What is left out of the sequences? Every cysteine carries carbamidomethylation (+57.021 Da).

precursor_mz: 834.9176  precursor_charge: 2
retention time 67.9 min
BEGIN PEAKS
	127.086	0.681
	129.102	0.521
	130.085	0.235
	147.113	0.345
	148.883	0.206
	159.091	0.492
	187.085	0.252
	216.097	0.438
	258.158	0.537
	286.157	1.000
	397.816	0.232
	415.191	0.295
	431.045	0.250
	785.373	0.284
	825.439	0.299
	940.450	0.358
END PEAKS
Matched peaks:
b2 286.157
a2 258.158
y1-H2O 129.102
imm. W 159.091
y8 940.450
y1 147.113
y7 825.439
b3 415.191
y12++ 785.373
y1-NH3 130.085
What it could be:
#1 VWEWKDEYATTIK, high, 99%
Modified residues: none; Formula: C79H113N17O23; Intensity explained: 68%; Bonds covered: 6 of 12; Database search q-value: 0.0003; Precursor neutral mass: 1667.821 Da; Residues whose order the peaks leave open: W4-K5, E7-I12

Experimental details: The study's record names Streptococcus pneumoniae TIGR4 and Streptococcus pneumoniae D39. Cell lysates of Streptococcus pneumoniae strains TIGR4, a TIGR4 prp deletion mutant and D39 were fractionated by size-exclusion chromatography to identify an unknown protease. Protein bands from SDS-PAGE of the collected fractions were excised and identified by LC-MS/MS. Sample details: strain: TIGR4; genotype: wild type; material: cell lysate; extract: size-exclusion fractions 4-5, >10 kDa, SDS-PAGE band. Proteolytic enzyme: trypsin. The measurements were made on Q Exactive HF.